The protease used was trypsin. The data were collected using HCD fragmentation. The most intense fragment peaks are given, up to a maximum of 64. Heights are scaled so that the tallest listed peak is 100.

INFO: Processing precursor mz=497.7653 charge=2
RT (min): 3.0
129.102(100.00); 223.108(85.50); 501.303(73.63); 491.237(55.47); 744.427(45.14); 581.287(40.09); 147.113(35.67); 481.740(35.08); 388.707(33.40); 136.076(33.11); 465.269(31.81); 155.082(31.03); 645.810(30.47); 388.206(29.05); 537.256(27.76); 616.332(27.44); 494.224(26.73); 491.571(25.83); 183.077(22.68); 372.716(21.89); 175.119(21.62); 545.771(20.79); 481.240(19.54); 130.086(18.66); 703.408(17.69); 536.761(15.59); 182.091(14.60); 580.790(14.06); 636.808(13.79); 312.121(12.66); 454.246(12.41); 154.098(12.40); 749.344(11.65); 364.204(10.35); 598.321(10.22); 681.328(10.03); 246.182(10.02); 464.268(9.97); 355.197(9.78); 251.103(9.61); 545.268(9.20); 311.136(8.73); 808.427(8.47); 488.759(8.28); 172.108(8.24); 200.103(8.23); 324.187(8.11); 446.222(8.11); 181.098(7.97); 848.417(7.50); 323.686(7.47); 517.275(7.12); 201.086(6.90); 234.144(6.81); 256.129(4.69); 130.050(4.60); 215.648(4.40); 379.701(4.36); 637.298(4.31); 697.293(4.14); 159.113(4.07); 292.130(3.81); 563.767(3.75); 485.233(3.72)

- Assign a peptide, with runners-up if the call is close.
  1. SYKDPSAVK | very high

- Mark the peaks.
  129.102 y1-H2O; 130.086 y1-NH3; 136.076 immonium Y; 147.113 y1; 223.108 a2; 246.182 y2; 251.103 b2; 256.129 int PSA; 355.197 int PSAV; 364.204 y7-NH3++; 372.716 y7++; 454.246 y8++; 488.759 p-H2O++; 494.224 b4; 501.303 y5; 598.321 y6-H2O; 616.332 y6; 744.427 y7; 749.344 b7; 848.417 b8